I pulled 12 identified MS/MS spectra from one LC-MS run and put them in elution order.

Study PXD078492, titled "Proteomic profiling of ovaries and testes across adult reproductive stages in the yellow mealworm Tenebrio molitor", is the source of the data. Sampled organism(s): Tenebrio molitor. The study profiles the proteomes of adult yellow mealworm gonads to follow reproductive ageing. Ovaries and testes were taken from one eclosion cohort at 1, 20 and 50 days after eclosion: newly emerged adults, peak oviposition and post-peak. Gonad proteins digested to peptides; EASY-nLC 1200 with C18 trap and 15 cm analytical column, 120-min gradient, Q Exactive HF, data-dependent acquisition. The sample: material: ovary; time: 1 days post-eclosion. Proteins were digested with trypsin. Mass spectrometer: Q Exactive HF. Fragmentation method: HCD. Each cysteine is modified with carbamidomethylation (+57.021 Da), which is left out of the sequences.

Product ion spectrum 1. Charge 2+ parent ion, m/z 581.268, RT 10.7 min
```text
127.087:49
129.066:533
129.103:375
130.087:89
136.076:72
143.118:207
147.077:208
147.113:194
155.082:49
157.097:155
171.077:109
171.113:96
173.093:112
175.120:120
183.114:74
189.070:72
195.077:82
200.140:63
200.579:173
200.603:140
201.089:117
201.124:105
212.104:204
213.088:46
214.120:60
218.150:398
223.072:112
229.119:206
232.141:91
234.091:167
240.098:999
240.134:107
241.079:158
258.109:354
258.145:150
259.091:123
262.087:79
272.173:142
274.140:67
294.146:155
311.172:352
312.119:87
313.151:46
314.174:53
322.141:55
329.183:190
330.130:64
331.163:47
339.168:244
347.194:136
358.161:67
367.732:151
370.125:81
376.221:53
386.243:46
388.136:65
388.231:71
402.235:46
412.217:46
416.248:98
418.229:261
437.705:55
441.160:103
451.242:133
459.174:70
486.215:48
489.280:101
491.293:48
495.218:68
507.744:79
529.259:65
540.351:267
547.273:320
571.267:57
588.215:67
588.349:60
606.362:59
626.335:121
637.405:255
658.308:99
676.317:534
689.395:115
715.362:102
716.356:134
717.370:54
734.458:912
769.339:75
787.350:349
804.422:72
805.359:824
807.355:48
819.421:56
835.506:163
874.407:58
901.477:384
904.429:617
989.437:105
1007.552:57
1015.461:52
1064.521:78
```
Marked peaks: 147.113 y1 +K, 218.150 y2 +A, 347.194 y3 +E, 418.229 y4 +A, 547.273 y5 +E, 274.140 y5(2+), 676.317 y6 +E, 805.359 y7 +E, 904.429 y8 +V, 258.109 b2 +EQ, 129.103 y1-H2O, 130.087 y1-NH3, 200.140 y2-H2O, 201.124 y2-NH3, 529.259 y5-H2O, 658.308 y6-H2O, 787.350 y7-H2O, 1015.461 y9-NH3, 507.744 y9-H2O(2+), 240.098 b2-H2O, 241.079 b2-NH3, 339.168 b3-H2O, 329.183 a3, 312.119 int(EEA-H2O), 330.130 int(EEA), 358.161 int(VEE), 370.125 int(EEE-H2O), 388.136 int(EEE), 459.174 int(EEEA)
Interpretation: EQVEEEAEAK
Chance of being right: 0.99
Modified residues: none | From protein: Myosin heavy chain, muscle (GEV33_005107, A0A8J6HQ90) | Species: Tenebrio molitor | Order not shown by the fragments: E1-Q2

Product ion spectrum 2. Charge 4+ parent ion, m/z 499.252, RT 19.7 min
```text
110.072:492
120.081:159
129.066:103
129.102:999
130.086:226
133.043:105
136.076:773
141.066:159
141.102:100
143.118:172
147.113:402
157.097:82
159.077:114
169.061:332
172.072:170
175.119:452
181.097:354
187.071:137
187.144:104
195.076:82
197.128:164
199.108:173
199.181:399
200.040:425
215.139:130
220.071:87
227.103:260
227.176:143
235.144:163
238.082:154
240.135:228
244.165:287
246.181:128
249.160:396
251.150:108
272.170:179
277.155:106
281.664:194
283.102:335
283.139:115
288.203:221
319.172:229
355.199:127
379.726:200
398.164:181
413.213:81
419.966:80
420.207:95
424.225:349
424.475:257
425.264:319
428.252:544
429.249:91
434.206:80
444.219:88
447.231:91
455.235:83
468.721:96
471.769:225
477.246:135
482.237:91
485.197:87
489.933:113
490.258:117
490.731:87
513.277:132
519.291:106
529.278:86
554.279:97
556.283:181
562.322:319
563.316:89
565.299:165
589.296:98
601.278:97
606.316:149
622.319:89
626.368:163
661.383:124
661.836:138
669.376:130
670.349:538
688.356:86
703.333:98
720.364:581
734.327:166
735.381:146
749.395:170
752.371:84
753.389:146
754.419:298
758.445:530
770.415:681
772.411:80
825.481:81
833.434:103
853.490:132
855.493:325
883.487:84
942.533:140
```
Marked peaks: 175.119 y1 +R, 288.203 y2 +I, 425.264 y3 +H, 562.322 y4 +H, 281.664 y4(2+), 661.383 y5 +V, 758.445 y6 +P, 379.726 y6(2+), 855.493 y7 +P, 428.252 y7(2+), 942.533 y8 +S, 471.769 y8(2+), 529.278 y9(2+) +D, 670.349 y12(2+) +PGQ, 447.231 y12(3+), 489.933 y13(3+) +K, 565.299 y15(3+) +PE, 424.225 y15(4+), 622.319 y17(3+) +GN, 187.071 b2 +EG, 398.164 b4 +NP, 752.371 b7 +EKP, 661.836 y12-NH3(2+), 169.061 b2-H2O, 283.102 b3-H2O, 159.077 a2, 283.139 int(PGQ), 355.199 int(PEK), 485.197 int(PGQDS), 110.072 Imm-H, 424.475 y15(4+) M+1
Interpretation: EGNPEKPGQDSPPVHHIR
Chance of being right: 0.99
Modified residues: none | From protein: Moesin/ezrin/radixin homolog 1 (GEV33_008956, A0A8J6LA58) | Species: Tenebrio molitor | Order not shown by the fragments: G8-Q9

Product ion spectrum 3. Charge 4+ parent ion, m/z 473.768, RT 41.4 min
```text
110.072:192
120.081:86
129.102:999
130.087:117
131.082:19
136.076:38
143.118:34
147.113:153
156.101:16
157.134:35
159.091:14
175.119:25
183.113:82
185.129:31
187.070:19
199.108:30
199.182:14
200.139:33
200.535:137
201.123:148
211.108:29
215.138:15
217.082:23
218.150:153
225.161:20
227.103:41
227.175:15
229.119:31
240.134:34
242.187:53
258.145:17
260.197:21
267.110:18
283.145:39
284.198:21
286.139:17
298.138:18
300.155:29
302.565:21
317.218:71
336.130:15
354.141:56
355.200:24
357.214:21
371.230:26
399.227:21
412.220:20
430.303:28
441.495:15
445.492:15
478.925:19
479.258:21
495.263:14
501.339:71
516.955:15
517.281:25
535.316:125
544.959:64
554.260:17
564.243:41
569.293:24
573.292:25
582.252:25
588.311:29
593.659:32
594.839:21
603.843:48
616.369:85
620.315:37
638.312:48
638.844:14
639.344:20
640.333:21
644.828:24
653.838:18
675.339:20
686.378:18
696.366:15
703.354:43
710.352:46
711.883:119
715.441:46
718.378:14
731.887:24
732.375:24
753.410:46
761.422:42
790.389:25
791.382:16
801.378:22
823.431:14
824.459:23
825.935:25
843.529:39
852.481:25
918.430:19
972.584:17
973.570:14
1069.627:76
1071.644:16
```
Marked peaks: 147.113 y1 +K, 218.150 y2 +A, 317.218 y3 +V, 430.303 y4 +L, 501.339 y5 +A, 616.369 y6 +D, 715.441 y7 +V, 843.529 y8 +K, 972.584 y9 +E, 1069.627 y10 +P, 535.316 y10(2+), 357.214 y10(3+), 603.843 y11(2+) +H, 711.883 y13(2+) +SE, 761.422 y14(2+) +V, 825.935 y15(2+) +E, 593.659 y16(3+) +K, 242.187 b2 +LK, 371.230 b3 +E, 686.378 b6 +VSE, 823.431 b7 +H, 412.220 b7(2+), 638.844 b11(2+), 696.366 b12(2+) +D, 731.887 b13(2+) +A, 129.102 y1-H2O, 130.087 y1-NH3, 200.139 y2-H2O, 201.123 y2-NH3, 594.839 y11-H2O(2+), 225.161 b2-NH3, 284.198 int(ALV), 286.139 int(VDA), 300.155 int(DAL), 336.130 int(SEH-H2O), 354.141 int(SEH), 355.200 int(PEK), 399.227 int(VDAL), 569.293 int(PEKVD), 640.333 int(PEKVDA), 110.072 Imm-H, 639.344 b11(2+) M+1
Interpretation: LKEVSEHPEKVDALVAK
Chance of being right: 0.99
Modified residues: none | From protein: 12 kDa hemolymph protein c (Q7YWD6) | Species: Tenebrio molitor | Order not shown by the fragments: S5-E6

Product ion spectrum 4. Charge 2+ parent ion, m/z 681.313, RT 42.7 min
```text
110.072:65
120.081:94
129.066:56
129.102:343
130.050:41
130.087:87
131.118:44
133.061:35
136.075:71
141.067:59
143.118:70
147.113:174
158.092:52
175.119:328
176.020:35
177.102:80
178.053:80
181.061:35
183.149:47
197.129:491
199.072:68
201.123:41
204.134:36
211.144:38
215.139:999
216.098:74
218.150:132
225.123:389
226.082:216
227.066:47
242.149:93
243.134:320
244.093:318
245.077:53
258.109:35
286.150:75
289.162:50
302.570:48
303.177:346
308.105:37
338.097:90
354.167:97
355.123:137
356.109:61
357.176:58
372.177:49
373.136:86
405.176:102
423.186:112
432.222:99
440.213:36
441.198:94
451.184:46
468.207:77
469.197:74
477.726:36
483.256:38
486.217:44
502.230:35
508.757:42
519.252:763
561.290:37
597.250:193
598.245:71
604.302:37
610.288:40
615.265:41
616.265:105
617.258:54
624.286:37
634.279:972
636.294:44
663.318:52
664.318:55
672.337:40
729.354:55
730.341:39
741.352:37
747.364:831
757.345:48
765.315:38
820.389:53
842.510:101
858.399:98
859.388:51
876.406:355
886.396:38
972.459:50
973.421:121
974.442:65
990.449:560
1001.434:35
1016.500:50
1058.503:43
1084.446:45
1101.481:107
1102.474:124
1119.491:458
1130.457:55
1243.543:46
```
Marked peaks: 175.119 y1 +R, 303.177 y2 +Q, 432.222 y3 +E, 519.252 y4 +S, 634.279 y5 +D, 747.364 y6 +L, 876.406 y7 +E, 990.449 y8 +N, 1119.491 y9 +E, 243.134 b2 +EL, 372.177 b3 +E, 486.217 b4 +N, 615.265 b5 +E, 158.092 y1-NH3, 286.150 y2-NH3, 502.230 y4-NH3, 616.265 y5-H2O, 617.258 y5-NH3, 729.354 y6-H2O, 730.341 y6-NH3, 858.399 y7-H2O, 973.421 y8-NH3, 1101.481 y9-H2O, 1102.474 y9-NH3, 225.123 b2-H2O, 354.167 b3-H2O, 468.207 b4-H2O, 469.197 b4-NH3, 597.250 b5-H2O, 215.139 a2, 216.098 int(EN-CO), 226.082 int(EN-H2O), 244.093 int(EN), 258.109 int(EQ), 355.123 int(ENE-H2O), 357.176 int(LEN), 373.136 int(ENE)
Interpretation: ELENELDSEQR
Chance of being right: 0.99
Modified residues: none | From protein: Myosin heavy chain, muscle (GEV33_005107, A0A8J6HQ90) | Species: Tenebrio molitor | Order not shown by the fragments: E1-L2

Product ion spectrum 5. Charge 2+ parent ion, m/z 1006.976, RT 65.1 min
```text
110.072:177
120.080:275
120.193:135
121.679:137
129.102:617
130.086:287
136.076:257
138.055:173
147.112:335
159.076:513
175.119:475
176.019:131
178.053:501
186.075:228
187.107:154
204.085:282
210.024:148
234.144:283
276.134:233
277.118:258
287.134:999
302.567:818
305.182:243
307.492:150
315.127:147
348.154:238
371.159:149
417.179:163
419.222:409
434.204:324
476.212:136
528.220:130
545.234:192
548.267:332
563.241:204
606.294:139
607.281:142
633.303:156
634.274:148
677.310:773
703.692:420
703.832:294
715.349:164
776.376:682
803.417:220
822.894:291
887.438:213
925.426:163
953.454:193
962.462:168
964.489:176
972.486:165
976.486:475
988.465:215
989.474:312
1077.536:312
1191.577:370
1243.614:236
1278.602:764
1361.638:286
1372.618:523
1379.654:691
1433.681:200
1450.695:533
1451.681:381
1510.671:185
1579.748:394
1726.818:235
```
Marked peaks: 147.112 y1 +K, 234.144 y2 +S, 305.182 y3 +A, 419.222 y4 +N, 548.267 y5 +E, 677.310 y6 +E, 776.376 y7 +V, 976.486 y9 +SI, 1077.536 y10 +T, 1191.577 y11 +N, 1278.602 y12 +S, 1379.654 y13 +T, 1450.695 y14 +A, 1579.748 y15 +E, 1726.818 y16 +F, 159.076 b2 +SA, 287.134 b3 +Q, 434.204 b4 +F, 563.241 b5 +E, 634.274 b6 +A, 129.102 y1-H2O, 130.086 y1-NH3, 1361.638 y13-H2O, 1433.681 y14-NH3, 417.179 b4-NH3, 545.234 b5-H2O, 276.134 int(QF), 277.118 int(FE), 315.127 int(ENA), 348.154 int(FEA), 476.212 int(AQFE), 120.080 Imm-F
Interpretation: SAQFEATSNTSIVEENASK
Chance of being right: 0.99
Modified residues: none | From protein: Uncharacterized protein (GEV33_011223, A0A8J6LA02) | Species: Tenebrio molitor | Order not shown by the fragments: S1-A2, S11-I12

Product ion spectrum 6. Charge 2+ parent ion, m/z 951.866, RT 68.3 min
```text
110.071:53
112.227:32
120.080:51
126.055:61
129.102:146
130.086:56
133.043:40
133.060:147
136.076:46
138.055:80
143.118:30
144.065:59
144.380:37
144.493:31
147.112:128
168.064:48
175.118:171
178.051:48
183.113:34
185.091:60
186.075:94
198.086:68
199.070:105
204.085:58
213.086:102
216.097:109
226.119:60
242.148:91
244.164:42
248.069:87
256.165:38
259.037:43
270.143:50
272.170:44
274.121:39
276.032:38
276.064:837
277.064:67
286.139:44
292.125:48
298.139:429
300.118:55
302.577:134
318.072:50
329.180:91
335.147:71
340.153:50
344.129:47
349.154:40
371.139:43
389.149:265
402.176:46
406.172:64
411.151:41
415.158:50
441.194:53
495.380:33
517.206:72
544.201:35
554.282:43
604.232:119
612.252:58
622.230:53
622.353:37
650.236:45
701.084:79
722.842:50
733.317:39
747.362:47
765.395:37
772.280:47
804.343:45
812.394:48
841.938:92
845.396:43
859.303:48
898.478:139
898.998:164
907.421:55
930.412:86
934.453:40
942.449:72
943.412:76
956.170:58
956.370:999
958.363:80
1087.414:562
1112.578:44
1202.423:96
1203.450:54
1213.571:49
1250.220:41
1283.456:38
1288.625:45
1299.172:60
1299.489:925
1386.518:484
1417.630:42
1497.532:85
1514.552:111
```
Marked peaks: 175.118 y1 +R, 335.147 y2 +C, 612.252 y4 +YN, 772.280 y5 +C, 859.303 y6 +S, 956.370 y7 +P, 1087.414 y8 +M, 544.201 y8(2+), 1202.423 y9 +D, 1299.489 y10 +P, 1386.518 y11 +S, 276.064 b2 +DC, 389.149 b3 +L, 517.206 b4 +Q, 604.232 b5 +S, 1497.532 y12-NH3, 371.139 b3-H2O, 248.069 a2, 185.091 int(SP), 198.086 int(QS-H2O), 213.086 int(PD), 216.097 int(QS), 242.148 int(LQ), 274.121 int(CL), 300.118 int(SPD), 329.180 int(LQS), 344.129 int(PDM), 402.176 int(CLQ), 622.230 int(PSCYN), 133.043 Imm-C(cam), 136.076 Imm-Y
Interpretation: DCLQSPDMPSCYNCR
Chance of being right: 0.99
Modified residues: only the fixed ones | From protein: Uncharacterized protein (GEV33_011683, A0A8J6HAA7) | Species: Tenebrio molitor | Order not shown by the fragments: D1-C2, Y12-N13

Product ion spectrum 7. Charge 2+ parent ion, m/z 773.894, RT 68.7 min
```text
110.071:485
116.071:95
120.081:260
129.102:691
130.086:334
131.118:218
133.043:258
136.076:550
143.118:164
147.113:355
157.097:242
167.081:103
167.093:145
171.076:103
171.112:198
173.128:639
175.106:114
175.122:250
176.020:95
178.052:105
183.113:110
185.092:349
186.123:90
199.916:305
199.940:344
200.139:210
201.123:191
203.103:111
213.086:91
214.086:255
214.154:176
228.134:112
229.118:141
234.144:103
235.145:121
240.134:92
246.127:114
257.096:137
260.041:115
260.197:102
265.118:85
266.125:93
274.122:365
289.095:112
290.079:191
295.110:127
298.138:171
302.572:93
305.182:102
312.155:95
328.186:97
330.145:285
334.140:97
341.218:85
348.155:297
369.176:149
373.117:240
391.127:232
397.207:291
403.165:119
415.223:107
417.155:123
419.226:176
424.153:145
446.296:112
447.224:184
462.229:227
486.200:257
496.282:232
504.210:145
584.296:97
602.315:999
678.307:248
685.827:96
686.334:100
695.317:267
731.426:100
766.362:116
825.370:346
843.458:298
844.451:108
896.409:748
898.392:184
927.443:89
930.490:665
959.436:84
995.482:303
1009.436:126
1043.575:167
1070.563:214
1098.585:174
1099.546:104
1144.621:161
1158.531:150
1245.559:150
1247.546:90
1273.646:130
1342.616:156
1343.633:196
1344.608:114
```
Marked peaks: 147.113 y1 +K, 234.144 y2 +S, 305.182 y3 +A, 602.315 y6 +PAE, 843.458 y9 +AGL, 930.490 y10 +S, 1043.575 y11 +L, 1144.621 y12 +T, 274.122 b2 +IC, 403.165 b3 +E, 504.210 b4 +T, 129.102 y1-H2O, 130.086 y1-NH3, 486.200 b4-H2O, 246.127 a2, 298.138 int(PAE), 369.176 int(PAEA), 373.117 int(CET-H2O), 391.127 int(CET), 133.043 Imm-C(cam)
Interpretation: ICETLSAGLPAEASK
Chance of being right: 0.99
Modified residues: only the fixed ones | From protein: glycogenin glucosyltransferase (GEV33_004062, A0A8J6HH77) | Species: Tenebrio molitor | Order not shown by the fragments: I1-C2, A7-L9, P10-E12

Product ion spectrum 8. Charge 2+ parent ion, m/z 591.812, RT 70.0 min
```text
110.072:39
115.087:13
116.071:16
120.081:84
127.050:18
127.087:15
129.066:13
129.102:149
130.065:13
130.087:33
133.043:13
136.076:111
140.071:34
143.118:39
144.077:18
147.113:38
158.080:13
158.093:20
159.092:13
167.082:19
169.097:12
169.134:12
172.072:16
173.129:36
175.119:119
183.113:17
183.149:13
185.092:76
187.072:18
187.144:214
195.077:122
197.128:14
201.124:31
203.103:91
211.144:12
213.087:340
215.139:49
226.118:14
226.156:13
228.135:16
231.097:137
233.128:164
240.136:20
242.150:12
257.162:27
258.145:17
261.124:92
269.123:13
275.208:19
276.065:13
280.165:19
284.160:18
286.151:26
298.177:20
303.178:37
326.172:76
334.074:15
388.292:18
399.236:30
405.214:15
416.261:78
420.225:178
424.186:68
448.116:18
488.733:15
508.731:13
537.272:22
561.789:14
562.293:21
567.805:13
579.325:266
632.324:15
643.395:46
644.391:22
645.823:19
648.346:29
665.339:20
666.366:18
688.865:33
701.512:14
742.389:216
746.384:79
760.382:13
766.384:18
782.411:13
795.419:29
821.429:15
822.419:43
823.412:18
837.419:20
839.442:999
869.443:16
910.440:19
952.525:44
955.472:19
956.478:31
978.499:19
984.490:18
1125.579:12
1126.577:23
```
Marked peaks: 175.119 y1 +R, 303.178 y2 +Q, 416.261 y3 +L, 579.325 y4 +Y, 742.389 y5 +Y, 839.442 y6 +P, 420.225 y6(2+), 952.525 y7 +I, 231.097 b2 +ET, 158.093 y1-NH3, 286.151 y2-NH3, 399.236 y3-NH3, 562.293 y4-NH3, 822.419 y6-NH3, 213.087 b2-H2O, 326.172 b3-H2O, 203.103 a2, 183.149 int(IP-CO), 187.144 int(TI-CO), 197.128 int(TI-H2O), 211.144 int(IP), 215.139 int(TI), 233.128 int(PY-CO), 242.150 int(LQ), 261.124 int(PY), 405.214 int(YLQ), 424.186 int(PYY), 537.272 int(IPYY), 136.076 Imm-Y
Interpretation: ETIPYYLQR
Chance of being right: 0.99
Modified residues: none | From protein: glutathione transferase (GSTs2, A0A077D0C3) | Species: Tenebrio molitor | Order not shown by the fragments: E1-T2

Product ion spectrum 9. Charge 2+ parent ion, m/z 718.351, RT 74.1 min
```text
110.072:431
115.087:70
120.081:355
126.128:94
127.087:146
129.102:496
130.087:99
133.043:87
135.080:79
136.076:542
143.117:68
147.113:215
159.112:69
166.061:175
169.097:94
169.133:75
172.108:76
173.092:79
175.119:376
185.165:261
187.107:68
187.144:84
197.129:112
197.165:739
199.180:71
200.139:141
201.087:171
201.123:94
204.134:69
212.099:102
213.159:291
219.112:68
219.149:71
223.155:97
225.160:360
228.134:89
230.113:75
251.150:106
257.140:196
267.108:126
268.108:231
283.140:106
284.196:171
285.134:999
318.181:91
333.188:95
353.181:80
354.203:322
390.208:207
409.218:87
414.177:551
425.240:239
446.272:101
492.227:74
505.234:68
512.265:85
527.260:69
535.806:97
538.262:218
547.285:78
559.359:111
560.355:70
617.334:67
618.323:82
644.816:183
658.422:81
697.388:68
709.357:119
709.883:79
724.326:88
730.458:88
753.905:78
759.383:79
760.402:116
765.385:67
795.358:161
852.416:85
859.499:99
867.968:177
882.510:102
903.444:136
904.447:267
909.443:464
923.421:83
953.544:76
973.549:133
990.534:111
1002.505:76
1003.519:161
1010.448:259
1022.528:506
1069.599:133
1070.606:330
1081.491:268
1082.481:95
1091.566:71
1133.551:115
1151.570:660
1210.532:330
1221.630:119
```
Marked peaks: 175.119 y1 +R, 390.208 y3 +NT, 505.234 y4 +D, 618.323 y5 +L, 765.385 y6 +F, 852.416 y7 +S, 909.443 y8 +G, 1022.528 y9 +L, 1151.570 y10 +E, 644.816 y11(2+) +H, 285.134 b2 +FH, 414.177 b3 +E, 527.260 b4 +L, 1133.551 y10-H2O, 257.140 a2, 110.072 Imm-H, 120.081 Imm-F
Interpretation: FHELGSFLDNTR
Chance of being right: 0.99
Modified residues: none | From protein: Uncharacterized protein (GEV33_006530, A0A8J6LJR7) | Species: Tenebrio molitor | Order not shown by the fragments: N10-T11

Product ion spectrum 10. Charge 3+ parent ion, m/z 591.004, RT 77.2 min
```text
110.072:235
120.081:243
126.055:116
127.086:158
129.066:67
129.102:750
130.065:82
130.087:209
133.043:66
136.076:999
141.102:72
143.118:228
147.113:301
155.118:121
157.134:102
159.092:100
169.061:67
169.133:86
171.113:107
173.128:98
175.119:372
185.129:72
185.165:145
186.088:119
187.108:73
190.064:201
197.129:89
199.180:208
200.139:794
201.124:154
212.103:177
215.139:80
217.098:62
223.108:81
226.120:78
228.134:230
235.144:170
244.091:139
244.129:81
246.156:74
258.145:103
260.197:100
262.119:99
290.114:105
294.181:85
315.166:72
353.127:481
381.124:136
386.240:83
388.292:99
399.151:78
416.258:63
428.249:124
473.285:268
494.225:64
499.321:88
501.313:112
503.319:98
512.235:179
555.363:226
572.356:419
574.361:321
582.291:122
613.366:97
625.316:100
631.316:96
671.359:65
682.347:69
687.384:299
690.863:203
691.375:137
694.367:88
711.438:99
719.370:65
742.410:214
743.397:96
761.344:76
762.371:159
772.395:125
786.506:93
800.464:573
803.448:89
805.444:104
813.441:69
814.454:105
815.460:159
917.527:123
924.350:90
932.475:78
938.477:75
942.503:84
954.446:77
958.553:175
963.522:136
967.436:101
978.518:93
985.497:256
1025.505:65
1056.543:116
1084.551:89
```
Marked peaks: 147.113 y1 +K, 260.197 y2 +I, 388.292 y3 +K, 503.319 y4 +D, 574.361 y5 +A, 786.506 y7 +VL, 958.553 y9 +GD, 386.240 b4, 499.321 b5 +I, 613.366 b6 +N, 742.410 b7 +E, 813.441 b8 +A, 985.497 b10 +GD, 1084.551 b11 +V, 129.102 y1-H2O, 130.087 y1-NH3
Interpretation: KSGLINEAGDVLADKIK
Chance of being right: 0.90
Modified residues: none | From protein: 13 kDa hemolymph protein c (Q7YWD0) | Species: Tenebrio molitor | Order not shown by the fragments: K1-L4, G9-D10

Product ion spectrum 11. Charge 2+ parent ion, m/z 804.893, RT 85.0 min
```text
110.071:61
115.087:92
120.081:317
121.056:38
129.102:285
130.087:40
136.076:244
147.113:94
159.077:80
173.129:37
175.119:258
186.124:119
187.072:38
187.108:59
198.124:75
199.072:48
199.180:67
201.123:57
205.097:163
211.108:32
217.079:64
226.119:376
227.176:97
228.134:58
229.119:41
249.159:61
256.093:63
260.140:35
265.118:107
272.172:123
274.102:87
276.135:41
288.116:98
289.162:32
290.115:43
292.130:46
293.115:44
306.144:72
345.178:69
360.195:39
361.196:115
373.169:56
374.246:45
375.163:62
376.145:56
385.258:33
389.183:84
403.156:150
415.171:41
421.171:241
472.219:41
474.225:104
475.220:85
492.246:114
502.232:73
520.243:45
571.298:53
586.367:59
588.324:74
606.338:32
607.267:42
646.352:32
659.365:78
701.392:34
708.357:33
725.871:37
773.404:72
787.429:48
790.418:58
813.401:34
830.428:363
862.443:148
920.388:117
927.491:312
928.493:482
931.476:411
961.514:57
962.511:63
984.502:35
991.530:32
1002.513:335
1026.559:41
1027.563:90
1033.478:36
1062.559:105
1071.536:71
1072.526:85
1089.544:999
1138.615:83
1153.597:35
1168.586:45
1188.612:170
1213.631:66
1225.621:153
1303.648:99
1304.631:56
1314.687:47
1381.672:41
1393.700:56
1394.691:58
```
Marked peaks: 175.119 y1 +R, 361.196 y2 +W, 588.324 y4 +NL, 659.365 y5 +A, 773.404 y6 +N, 830.428 y7 +G, 931.476 y8 +T, 1002.513 y9 +A, 1089.544 y10 +S, 1188.612 y11 +V, 1303.648 y12 +D, 205.097 b2 +FG, 306.144 b3 +T, 421.171 b4 +D, 520.243 b5 +V, 607.267 b6 +S, 571.298 y4-NH3, 813.401 y7-NH3, 984.502 y9-H2O, 1071.536 y10-H2O, 1072.526 y10-NH3, 403.156 b4-H2O, 502.232 b5-H2O, 492.246 a5, 159.077 int(GT), 187.108 int(VS), 228.134 int(NL), 256.093 int(GTD-H2O), 274.102 int(GTD), 373.169 int(GTDV), 120.081 Imm-F
Interpretation: FGTDVSATGNANLWR
Chance of being right: 0.99
Modified residues: none | From protein: Attacin 2 (GEV33_010726, A0A345F0W2) | Species: Tenebrio molitor | Order not shown by the fragments: F1-G2, N12-L13

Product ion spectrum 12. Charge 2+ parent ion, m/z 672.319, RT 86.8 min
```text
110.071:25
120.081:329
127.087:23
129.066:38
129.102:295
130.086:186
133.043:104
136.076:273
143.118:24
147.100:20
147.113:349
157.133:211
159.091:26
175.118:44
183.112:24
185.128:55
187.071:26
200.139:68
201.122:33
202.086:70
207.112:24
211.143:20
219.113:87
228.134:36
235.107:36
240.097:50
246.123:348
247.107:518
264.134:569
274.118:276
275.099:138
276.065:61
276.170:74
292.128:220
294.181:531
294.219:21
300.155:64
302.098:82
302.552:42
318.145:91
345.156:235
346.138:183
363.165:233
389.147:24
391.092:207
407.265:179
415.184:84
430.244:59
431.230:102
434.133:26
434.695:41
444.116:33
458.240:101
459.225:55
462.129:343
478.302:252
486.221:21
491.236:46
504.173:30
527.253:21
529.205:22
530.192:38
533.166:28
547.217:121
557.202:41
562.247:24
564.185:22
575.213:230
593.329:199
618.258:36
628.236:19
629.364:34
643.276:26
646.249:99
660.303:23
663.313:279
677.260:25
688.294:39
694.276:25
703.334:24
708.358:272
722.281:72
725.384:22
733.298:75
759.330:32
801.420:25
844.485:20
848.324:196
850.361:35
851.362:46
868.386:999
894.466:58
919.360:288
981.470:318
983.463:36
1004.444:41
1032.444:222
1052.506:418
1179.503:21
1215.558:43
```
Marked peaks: 147.113 y1 +K, 294.181 y2 +F, 407.265 y3 +L, 478.302 y4 +A, 593.329 y5 +D, 708.358 y6 +D, 868.386 y7 +C, 434.695 y7(2+), 981.470 y8 +I, 491.236 y8(2+), 1052.506 y9 +A, 1215.558 y10 +Y, 292.128 b2 +QY, 363.165 b3 +A, 129.102 y1-H2O, 130.086 y1-NH3, 276.170 y2-H2O, 851.362 y7-NH3, 274.118 b2-H2O, 275.099 b2-NH3, 345.156 b3-H2O, 346.138 b3-NH3, 458.240 b4-H2O, 459.225 b4-NH3, 733.298 b6-H2O, 848.324 b7-H2O, 919.360 b8-H2O, 1032.444 b9-H2O, 1179.503 b10-H2O, 264.134 a2, 663.313 precursor-H2O(2+), 157.133 int(AI-CO), 185.128 int(AI), 187.071 int(DA), 207.112 int(YA-CO), 235.107 int(YA), 276.065 int(CD), 300.155 int(DAL), 302.098 int(DDA), 389.147 int(ICD), 391.092 int(CDD), 415.184 int(DDAL), 462.129 int(CDDA), 504.173 int(ICDD), 120.081 Imm-F, 133.043 Imm-C(cam), 136.076 Imm-Y
Interpretation: QYAICDDALFK
Chance of being right: 0.99
Modified residues: only the fixed ones | From protein: DM2 domain-containing protein (GEV33_013592, A0A8J6GZV9) | Species: Tenebrio molitor | Order not shown by the fragments: none